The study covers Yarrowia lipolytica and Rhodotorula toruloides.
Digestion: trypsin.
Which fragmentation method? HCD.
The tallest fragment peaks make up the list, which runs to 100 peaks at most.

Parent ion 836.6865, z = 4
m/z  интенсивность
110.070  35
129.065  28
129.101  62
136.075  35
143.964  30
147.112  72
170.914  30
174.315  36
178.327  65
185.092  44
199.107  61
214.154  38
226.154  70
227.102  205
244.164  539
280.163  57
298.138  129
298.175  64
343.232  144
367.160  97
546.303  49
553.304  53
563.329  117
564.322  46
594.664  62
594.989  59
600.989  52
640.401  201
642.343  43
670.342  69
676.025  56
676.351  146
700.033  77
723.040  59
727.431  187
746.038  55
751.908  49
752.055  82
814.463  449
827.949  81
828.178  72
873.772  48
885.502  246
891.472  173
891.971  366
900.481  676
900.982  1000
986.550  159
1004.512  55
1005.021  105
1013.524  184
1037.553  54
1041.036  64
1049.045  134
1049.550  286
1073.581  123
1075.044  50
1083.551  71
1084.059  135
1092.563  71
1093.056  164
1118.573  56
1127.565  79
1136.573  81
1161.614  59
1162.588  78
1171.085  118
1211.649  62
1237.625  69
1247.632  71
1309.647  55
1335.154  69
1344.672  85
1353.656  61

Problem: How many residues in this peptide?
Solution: It has 32 residues.

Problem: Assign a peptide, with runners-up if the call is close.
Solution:
  QILAHPFFTRPPPPAEPEASSSTASSPSIVPK [0.99]

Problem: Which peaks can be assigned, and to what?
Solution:
110.07 → immonium H
129.10 → y_1-18
147.11 → y_1
185.09 → internal SP
199.11 → internal EP-28
214.15 → a_2
226.15 → y_2-18
227.10 → internal EP
244.16 → y_2
280.16 → internal PSI-18
298.14 → internal PAE
298.18 → internal PSI
343.23 → y_3
546.30 → b_5-17
563.33 → b_5
640.40 → y_6
676.03 → b_18^3
727.43 → y_7
751.91 → b_13^2
814.46 → y_8
885.50 → y_9
891.47 → b_16-18^2
891.97 → b_16-17^2
900.48 → b_16^2
900.98 → b_16^2+i
986.55 → y_10
1004.51 → b_18-18^2
1005.02 → b_18-17^2
1013.52 → b_18^2
1037.55 → b_9-18
1049.05 → b_19^2
1049.55 → b_19^2+i
1073.58 → y_11
1083.55 → b_20-18^2
1084.06 → b_20-17^2
1092.56 → b_20^2
1093.06 → b_20^2+i
1127.57 → b_21-17^2
1136.57 → y_23-17^2
1171.09 → b_22-17^2
1211.65 → b_10
1247.63 → y_13

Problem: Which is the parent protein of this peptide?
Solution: Protein kinase domain-containing protein (FGENESH: predicted gene_14.36, A0A0K3CQ70, Rhodotorula toruloides), residues 271 to 302 (shared; other genes: 1).

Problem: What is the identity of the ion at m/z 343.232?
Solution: m/z 343.232 is identified as y_3, representing the last 3 residues (VPK), charge 1+.